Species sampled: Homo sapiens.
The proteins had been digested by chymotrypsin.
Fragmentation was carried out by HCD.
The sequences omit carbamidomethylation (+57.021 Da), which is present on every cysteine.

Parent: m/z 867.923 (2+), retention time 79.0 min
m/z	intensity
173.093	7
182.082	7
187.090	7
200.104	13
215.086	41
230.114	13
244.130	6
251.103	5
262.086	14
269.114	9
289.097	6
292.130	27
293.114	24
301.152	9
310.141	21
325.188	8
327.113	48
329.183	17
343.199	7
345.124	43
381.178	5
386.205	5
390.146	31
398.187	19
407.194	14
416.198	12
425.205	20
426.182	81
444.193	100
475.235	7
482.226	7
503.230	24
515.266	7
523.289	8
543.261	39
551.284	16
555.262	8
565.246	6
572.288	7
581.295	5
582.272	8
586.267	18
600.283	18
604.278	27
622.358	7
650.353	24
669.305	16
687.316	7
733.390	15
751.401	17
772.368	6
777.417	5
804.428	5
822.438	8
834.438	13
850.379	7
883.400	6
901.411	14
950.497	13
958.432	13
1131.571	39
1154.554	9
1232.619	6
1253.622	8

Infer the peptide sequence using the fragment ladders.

The precursor ion at m/z 867.923 carries charge 2+, so its neutral mass is 1733.831 Da.

From the C-terminus, the y series, with water plus one proton (19.018) as its origin:
y1 182.082: +163.064 = Y
y2 310.141: +128.059 = Q
y3 381.178: +71.037 = A
y4 482.226: +101.048 = T
y5 581.295: +99.069 = V
y7 777.417: +196.122 = maybe P + V; order not shown
y8 834.438: +57.021 = G
y? 1131.571: +297.133 = an unread stretch
y? 1232.619: +101.048 = T
The whole peptide (MH+) lies 502.22 above the last y ion, matching an unread stretch

Series: b; read from: N-terminus; start: a proton (1.007):
b2 262.086: +261.079 = maybe C(+57.02) + T, or M(+15.99) + N; order not shown
b3 390.146: +128.060 = Q
b4 503.230: +113.084 = L/I
b5 604.278: +101.048 = T
b7 772.368: +168.090 = maybe A + P; order not shown
b8 901.411: +129.043 = E
b9 958.432: +57.021 = G
b11 1154.554: +196.122 = maybe P + V; order not shown
b12 1253.622: +99.068 = V

These singly charged ions give only part of the sequence: <261.079>QLT<168.090>EG<196.122>VTAQY. Read L as L or I.

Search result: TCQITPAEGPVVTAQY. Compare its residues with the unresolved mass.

TC[+57.0215] accounts for the 261.079 gap (calc. 261.078).
PA accounts for the 168.090 gap (calc. 168.090).
PV accounts for the 196.122 gap (calc. 196.121).
Peptide mass: 1733.829 Da (calculated).

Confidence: almost certain, 99%
Fragment annotation: y1+ (182.082), b2+ (262.086), y2-H2O+ (292.130), y2-NH3+ (293.114), int TAQ (301.152), y2+ (310.141), int QIT-H2O (325.188), int QIT (343.199), y3+ (381.178), b3+ (390.146), a4+ (475.235), y4+ (482.226), b4+ (503.230), int PAEGPV (551.284), y5+ (581.295), b5-H2O+ (586.267), b5+ (604.278), b7+ (772.368), y7+ (777.417), y8+ (834.438), b8-H2O+ (883.400), b8+ (901.411), b9+ (958.432), y11+ (1131.571), b11+ (1154.554), y12+ (1232.619), b12+ (1253.622)